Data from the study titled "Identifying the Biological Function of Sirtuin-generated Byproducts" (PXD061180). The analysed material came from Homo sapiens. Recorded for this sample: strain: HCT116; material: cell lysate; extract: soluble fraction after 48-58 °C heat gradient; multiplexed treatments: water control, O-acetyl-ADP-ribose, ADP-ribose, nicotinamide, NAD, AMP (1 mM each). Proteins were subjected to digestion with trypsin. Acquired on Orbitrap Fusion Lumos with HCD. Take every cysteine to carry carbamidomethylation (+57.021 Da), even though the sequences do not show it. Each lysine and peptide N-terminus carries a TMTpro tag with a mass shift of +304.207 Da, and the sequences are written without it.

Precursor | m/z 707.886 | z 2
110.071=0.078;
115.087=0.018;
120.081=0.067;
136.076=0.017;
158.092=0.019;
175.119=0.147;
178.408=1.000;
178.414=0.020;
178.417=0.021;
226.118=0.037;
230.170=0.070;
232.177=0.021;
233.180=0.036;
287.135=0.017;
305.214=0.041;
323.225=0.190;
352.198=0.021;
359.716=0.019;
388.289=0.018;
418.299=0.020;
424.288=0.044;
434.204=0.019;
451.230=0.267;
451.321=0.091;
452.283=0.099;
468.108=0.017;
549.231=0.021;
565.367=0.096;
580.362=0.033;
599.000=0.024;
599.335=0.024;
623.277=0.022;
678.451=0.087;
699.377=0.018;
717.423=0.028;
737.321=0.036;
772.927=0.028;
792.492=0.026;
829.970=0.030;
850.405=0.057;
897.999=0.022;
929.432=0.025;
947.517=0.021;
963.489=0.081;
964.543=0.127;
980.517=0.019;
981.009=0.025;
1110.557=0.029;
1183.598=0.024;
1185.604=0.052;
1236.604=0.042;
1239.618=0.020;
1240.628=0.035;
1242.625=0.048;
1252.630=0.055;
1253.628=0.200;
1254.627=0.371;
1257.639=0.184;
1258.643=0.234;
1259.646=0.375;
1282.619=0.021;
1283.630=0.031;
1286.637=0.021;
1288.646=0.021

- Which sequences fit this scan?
  FILNGDFER (confidence 0.99)

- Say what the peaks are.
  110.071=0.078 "?";
115.087=0.018 "?";
120.081=0.067 "Imm-F";
136.076=0.017 "?";
158.092=0.019 "y1-NH3";
175.119=0.147 "y1";
178.408=1.000 "?";
178.414=0.020 "?";
178.417=0.021 "?";
226.118=0.037 "?";
230.170=0.070 "?";
232.177=0.021 "?";
233.180=0.036 "?";
287.135=0.017 "y2-NH3";
305.214=0.041 "whole tag";
323.225=0.190 "?";
352.198=0.021 "?";
359.716=0.019 "?";
388.289=0.018 "?";
418.299=0.020 "?";
424.288=0.044 "a1";
434.204=0.019 "y3-NH3";
451.230=0.267 "y3";
451.321=0.091 "?";
452.283=0.099 "b1";
468.108=0.017 "?";
549.231=0.021 "y4-NH3";
565.367=0.096 "b2";
580.362=0.033 "?";
599.000=0.024 "?";
599.335=0.024 "?";
623.277=0.022 "y5";
678.451=0.087 "b3";
699.377=0.018 "precursor-NH3++";
717.423=0.028 "?";
737.321=0.036 "y6";
772.927=0.028 "?";
792.492=0.026 "b4";
829.970=0.030 "?";
850.405=0.057 "y7";
897.999=0.022 "?";
929.432=0.025 "?";
947.517=0.021 "b6-NH3";
963.489=0.081 "y8";
964.543=0.127 "b6";
980.517=0.019 "?";
981.009=0.025 "?";
1110.557=0.029 "?";
1183.598=0.024 "?";
1185.604=0.052 "?";
1236.604=0.042 "?";
1239.618=0.020 "?";
1240.628=0.035 "?";
1242.625=0.048 "?";
1252.630=0.055 "?";
1253.628=0.200 "?";
1254.627=0.371 "?";
1257.639=0.184 "?";
1258.643=0.234 "?";
1259.646=0.375 "?";
1282.619=0.021 "?";
1283.630=0.031 "?";
1286.637=0.021 "?";
1288.646=0.021 "?"

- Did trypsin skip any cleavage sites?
  Zero.

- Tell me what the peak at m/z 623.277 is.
  You are looking at y5 at m/z 623.277, which corresponds to the last 5 residues (GDFER), charge 1+.

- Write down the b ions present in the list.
  b1, b2, b3, b4 and b6.